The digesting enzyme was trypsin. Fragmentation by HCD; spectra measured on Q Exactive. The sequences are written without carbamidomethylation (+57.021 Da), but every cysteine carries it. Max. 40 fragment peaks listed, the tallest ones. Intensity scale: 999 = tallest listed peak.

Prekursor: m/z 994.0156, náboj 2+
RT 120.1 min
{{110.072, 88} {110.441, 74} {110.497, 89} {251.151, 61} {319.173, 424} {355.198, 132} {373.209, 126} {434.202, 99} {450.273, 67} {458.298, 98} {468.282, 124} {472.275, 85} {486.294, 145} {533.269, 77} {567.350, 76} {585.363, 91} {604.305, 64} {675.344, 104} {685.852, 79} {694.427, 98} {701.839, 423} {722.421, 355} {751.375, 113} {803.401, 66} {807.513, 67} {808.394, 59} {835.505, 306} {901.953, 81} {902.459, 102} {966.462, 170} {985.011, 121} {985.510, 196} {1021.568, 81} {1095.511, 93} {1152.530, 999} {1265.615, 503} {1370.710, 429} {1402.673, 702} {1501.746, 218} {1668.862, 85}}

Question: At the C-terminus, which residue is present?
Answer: That is arginine (R).

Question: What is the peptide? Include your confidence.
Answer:
- LASTLVHLGEYQAAVDSGR (confidence 99%)

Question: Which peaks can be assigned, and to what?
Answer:
- 110.072: imm H
- 251.151: int. HL
- 319.173: y3
- 355.198: b4-H2O
- 373.209: b4
- 434.202: y4
- 458.298: a5
- 468.282: b5-H2O
- 486.294: b5
- 533.269: y5
- 567.350: b6-H2O
- 585.363: b6
- 604.305: y6
- 675.344: y7
- 694.427: a7
- 701.839: y13++
- 722.421: b7
- 751.375: y14++
- 803.401: y8
- 807.513: a8
- 835.505: b8
- 901.953: y17++
- 902.459: y17++ M+1
- 966.462: y9
- 985.011: parent-H2O++
- 985.510: parent-NH3++
- 1021.568: b10
- 1095.511: y10
- 1152.530: y11
- 1265.615: y12
- 1402.673: y13
- 1501.746: y14
- 1668.862: b16

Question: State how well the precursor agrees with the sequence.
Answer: Calculation gives m/z 994.0158, hence an error of -0.2 ppm.

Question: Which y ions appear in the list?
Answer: y3, y4, y5, y6, y7, y8, y9, y10, y11, y12, y13, y14 and y17.

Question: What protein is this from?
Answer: Clathrin heavy chain (CLTCL1, A0A8V1A986, Gallus gallus), residues 1227 to 1245.